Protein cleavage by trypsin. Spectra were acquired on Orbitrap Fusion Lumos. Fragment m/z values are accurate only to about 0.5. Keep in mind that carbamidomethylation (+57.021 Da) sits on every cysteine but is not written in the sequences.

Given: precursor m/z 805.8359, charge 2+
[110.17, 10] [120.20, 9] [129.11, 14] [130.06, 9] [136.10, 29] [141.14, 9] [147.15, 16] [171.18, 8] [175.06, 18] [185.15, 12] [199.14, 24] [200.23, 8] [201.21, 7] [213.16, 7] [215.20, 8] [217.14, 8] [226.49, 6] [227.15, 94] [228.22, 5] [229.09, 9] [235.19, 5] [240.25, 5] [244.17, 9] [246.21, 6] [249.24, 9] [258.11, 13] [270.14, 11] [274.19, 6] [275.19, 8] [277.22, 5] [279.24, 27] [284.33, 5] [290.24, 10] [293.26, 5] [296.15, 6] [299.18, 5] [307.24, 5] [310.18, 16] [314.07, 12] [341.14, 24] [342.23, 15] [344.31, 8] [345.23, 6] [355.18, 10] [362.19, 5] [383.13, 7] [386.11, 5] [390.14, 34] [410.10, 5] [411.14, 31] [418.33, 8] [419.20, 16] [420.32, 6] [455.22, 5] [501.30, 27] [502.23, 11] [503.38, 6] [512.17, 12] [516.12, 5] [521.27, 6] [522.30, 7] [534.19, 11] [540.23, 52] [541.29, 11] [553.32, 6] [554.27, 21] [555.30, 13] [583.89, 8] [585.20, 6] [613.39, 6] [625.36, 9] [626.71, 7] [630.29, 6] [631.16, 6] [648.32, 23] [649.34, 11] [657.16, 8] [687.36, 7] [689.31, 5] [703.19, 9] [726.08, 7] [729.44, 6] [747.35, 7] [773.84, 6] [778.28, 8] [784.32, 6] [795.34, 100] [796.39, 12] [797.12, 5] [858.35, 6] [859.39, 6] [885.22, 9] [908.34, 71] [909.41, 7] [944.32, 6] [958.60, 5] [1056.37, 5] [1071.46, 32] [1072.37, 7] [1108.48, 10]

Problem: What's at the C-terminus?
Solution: The residue is arginine (R).

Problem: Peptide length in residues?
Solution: Its length is 13 residues.

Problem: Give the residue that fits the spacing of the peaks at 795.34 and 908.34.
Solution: Peak-to-peak difference 113.00; matches leucine or isoleucine (L/I), residue mass 113.08.

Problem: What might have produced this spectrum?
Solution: (-17.03)-QSDPEYIFNDEDR - almost certain

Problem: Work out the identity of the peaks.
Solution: imm F 120.20 | imm Y 136.10 | a2 171.18 | y1 175.06 | b2 199.14 | y2 290.24 | b3-H2O 296.15 | b3 314.07 | a4 383.13 | b4 411.14 | y3 419.20 | y3+i 420.32 | a5 512.17 | y4-H2O 516.12 | b5-H2O 522.30 | y4 534.19 | b5 540.23 | b5+i 541.29 | y5-H2O 630.29 | y5-NH3 631.16 | y5 648.32 | b6 703.19 | y6-NH3 778.28 | y6 795.34 | y6+i 796.39 | y7 908.34 | y7+i 909.41 | y8 1071.46 | y8+i 1072.37

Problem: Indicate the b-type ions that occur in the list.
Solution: b2, b3, b4, b5 and b6.

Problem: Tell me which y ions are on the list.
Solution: y1, y2, y3, y4, y5, y6, y7 and y8.

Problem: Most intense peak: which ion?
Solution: It is y6 at m/z 795.34: the last 6 residues (FNDEDR), charge 1+.

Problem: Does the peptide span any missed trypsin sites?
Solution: No, none.